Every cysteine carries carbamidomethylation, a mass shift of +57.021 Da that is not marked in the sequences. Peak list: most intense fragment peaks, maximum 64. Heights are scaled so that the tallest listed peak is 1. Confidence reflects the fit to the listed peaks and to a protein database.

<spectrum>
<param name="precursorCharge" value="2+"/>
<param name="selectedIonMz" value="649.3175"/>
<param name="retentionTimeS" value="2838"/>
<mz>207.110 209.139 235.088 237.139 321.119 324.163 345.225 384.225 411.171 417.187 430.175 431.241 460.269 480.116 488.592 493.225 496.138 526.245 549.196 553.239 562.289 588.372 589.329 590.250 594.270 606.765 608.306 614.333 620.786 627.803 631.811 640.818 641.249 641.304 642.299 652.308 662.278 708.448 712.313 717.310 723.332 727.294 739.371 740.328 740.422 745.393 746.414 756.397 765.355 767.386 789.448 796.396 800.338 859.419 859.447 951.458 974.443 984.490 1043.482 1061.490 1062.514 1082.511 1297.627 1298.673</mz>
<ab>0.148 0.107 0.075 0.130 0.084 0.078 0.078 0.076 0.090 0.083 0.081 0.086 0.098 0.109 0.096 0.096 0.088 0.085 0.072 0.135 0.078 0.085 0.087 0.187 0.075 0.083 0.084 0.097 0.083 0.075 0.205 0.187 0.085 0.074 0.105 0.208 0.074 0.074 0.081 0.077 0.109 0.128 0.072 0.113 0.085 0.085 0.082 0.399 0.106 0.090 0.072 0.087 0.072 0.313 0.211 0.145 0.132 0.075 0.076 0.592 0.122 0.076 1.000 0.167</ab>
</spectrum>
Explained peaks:
- a2, 209.139
- b2, 237.139
- b3, 324.163
- b5, 553.239
- b6, 652.308
- y6, 745.393
- y7, 859.447
- y9-H2O, 1043.482
- y9, 1061.490
- precursor, 1297.627
Top hit: HVSDNVWEGVR, probability 99%
Mods: none
Calculated monoisotopic mass: 1296.6211 Da
Intensity explained: 31%
Bonds covered: 5 of 10
Protein match: Cardiolipin synthase (CMP-forming) / mitochondrial hydrolase fusion protein (crd1, O13899)
Organism: Schizosaccharomyces pombe
Measured neutral mass: 1296.620 Da
Order not fixed by the main ion series: H1-V2, W7-R11

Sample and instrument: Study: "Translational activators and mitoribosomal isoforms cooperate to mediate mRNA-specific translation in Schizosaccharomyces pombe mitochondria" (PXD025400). This one is from Schizosaccharomyces pombe 927. Experimental condition: material: mitochondria; extract: anti-cMyc immunoprecipitate. Protein cleavage by trypsin. Mass spectrometer used: timsTOF Pro.